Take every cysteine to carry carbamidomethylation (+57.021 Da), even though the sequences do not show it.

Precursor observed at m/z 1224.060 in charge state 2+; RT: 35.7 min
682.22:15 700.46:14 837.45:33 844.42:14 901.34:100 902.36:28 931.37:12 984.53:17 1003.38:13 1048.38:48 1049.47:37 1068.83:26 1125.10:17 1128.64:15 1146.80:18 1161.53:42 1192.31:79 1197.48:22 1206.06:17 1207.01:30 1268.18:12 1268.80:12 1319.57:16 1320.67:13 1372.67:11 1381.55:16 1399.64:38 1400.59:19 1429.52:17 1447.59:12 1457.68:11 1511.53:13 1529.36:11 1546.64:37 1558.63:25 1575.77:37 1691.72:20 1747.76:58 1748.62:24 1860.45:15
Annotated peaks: 901.34 -> y7; 1747.76 -> y15; 1048.38 -> y8; 1161.53 -> y9; 1399.64 -> b14; 1546.64 -> b15; 1575.77 -> y13; 1049.47 -> y8 iso1; 902.36 -> y7 iso1; 1558.63 -> y13-NH3; 1748.62 -> y15 iso1; 1197.48 -> b12-H2O; 1400.59 -> b14 iso1; 1125.10 -> y20++; 1429.52 -> y12-H2O; 1319.57 -> y11; 1128.64 -> b11; 682.22 -> b7-H2O; 844.42 -> y6 or a9; 700.46 -> b7; 1320.67 -> y11 iso1; 1447.59 -> y12; 931.37 -> y16++
Interpretation: TPIMGSIGDQQSALFGNM(ox)CFEK
Chance of being right: 99%
Elemental formula: C104H163N27O35S3 | Theoretical neutral mass: 2446.0967 Da | Backbone bonds with an ion: 9 of 21 | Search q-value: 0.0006 | From protein: Glycerol kinase, glycosomal (GK, Q9NJP9) | Residues: 246-267 | Taxon: Trypanosoma brucei | Observed mass: 2446.105 Da

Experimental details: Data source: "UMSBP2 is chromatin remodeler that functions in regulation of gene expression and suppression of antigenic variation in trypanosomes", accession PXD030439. Organism of origin: Trypanosoma brucei. Recorded for this sample: material: cell lysate; treatment: affinity pull-down with TbUMSBP2 bait; extract: high-salt eluate, SDS-PAGE gel band, tryptic digest. Digestion of the proteins employed trypsin. MS instrument: LTQ Orbitrap | fragmentation: CID. Fragment m/z values are accurate only to about 0.5.